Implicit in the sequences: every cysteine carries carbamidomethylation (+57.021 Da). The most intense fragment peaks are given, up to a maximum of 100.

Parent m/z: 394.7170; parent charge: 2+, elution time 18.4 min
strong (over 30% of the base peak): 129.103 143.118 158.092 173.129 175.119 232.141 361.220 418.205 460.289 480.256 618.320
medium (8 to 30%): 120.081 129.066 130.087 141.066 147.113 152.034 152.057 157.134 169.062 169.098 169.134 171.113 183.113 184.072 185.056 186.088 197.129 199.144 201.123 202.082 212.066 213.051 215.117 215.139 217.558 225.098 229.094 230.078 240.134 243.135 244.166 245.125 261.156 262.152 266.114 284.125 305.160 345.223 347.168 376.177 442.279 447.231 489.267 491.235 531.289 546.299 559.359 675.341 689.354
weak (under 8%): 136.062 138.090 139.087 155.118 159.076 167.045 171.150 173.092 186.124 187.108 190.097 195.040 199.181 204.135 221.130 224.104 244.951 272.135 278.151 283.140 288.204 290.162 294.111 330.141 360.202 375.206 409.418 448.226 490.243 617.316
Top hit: VASLADGR [99%]
Monoisotopic mass: 787.4188 Da
Error: +0.8 ppm
Share of listed intensity explained: 31%
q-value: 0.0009
Neutral mass: 787.419 Da
Order not fixed by the main ion series: none
What each peak is: y1+ (175.119); y2+ (232.141); y3+ (347.168); y4+ (418.205); y5+ (531.289); y6+ (618.320); y7+ (689.354); b2+ (171.113); y1-NH3+ (158.092); y2-NH3+ (215.117); y3-NH3+ (330.141); b3-H2O+ (240.134); a2+ (143.118)

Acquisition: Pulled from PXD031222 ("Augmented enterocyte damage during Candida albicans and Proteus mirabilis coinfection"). Species in the dataset: Candida albicans and Proteus mirabilis HI4320. Sample conditions: strain: HI4320; medium: KBM cell culture medium; treatment: none (unconditioned medium); time: 5 h. Cleaved with trypsin. MS used: Q Exactive HF.